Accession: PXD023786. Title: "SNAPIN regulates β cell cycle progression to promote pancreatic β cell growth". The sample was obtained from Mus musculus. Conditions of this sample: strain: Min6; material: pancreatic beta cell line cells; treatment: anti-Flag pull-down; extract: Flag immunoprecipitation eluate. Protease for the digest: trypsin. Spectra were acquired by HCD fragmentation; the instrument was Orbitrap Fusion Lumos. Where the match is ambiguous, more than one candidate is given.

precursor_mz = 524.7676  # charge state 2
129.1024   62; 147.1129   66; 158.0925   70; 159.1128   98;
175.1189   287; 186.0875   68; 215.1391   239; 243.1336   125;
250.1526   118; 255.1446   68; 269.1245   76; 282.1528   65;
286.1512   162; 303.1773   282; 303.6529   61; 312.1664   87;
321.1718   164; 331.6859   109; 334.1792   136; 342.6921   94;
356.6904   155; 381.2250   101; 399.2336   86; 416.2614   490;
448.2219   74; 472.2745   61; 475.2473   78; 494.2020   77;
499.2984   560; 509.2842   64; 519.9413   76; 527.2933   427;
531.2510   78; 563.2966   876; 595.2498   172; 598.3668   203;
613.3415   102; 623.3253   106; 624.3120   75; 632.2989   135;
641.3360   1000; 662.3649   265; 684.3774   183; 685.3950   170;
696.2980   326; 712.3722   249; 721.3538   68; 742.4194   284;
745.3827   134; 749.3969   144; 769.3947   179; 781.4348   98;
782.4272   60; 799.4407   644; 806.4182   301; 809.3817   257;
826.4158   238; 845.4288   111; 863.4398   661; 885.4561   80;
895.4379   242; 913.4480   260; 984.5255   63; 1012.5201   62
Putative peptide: NAGGSVM[Oxidation]IQR
Confidence: very likely
Close rivals: none found
PTMs: oxidation on M7
Molecular formula: C41H73N15O15S
Calculated mass: 1047.5131 Da
Bonds covered: 8 of 9
Termini: one end was not made by the enzyme
Residues the ladder does not order: N1-A2
Marked peaks:
* 175.1189 = y1
* 303.1773 = y2
* 416.2614 = y3
* 563.2966 = y4
* 662.3649 = y5
* 331.6859 = y5++
* 749.3969 = y6
* 806.4182 = y7
* 863.4398 = y8
* 186.0875 = b2
* 286.1512 = y2-NH3
* 399.2336 = y3-NH3
* 499.2984 = y4-CH4SO
* 598.3668 = y5-CH4SO
* 685.3950 = y6-CH4SO
* 742.4194 = y7-CH4SO
* 799.4407 = y8-CH4SO
* 845.4288 = y8-H2O
* 158.0925 = a2